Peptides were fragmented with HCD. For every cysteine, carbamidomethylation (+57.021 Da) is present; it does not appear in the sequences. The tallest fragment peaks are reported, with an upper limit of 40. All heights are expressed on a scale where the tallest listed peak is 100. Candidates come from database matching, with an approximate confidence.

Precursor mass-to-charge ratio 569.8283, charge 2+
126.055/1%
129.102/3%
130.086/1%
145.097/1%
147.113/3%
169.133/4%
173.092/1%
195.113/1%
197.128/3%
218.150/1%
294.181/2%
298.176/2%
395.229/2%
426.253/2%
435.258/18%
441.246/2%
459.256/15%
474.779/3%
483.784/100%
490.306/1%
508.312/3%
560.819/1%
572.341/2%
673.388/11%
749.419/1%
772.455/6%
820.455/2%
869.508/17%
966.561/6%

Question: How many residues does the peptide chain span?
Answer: Residue count: 12.

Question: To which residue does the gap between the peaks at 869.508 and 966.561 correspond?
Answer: Observed 97.053, residue mass 97.053, matched to proline (P).

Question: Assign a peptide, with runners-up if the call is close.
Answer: {"ATPPVTIPGSAK": 0.99}

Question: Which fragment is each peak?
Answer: {"483.784": "y10 2+", "435.258": "y9 2+", "869.508": "y9", "459.256": "y5", "673.388": "y7", "772.455": "y8", "966.561": "y10", "169.133": "int PV-CO", "474.779": "y10-H2O 2+", "508.312": "int PPVTI", "197.128": "int PV", "129.102": "y1-H2O", "147.113": "y1", "572.341": "y6", "426.253": "y9-H2O 2+", "294.181": "int PPV", "441.246": "y5-H2O", "298.176": "int PVT", "395.229": "int TPPV", "560.819": "precursor-H2O 2+", "173.092": "b2", "130.086": "y1-NH3", "145.097": "a2", "195.113": "int PP", "218.150": "y2"}

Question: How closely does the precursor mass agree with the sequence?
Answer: By calculation the m/z is 569.8270, which means an error of +2.3 ppm.

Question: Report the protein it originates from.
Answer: Zinc finger protein 704 (ZNF704, Q6ZNC4), residues 310 to 321.

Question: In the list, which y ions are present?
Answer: y1, y2, y5, y6, y7, y8, y9 and y10.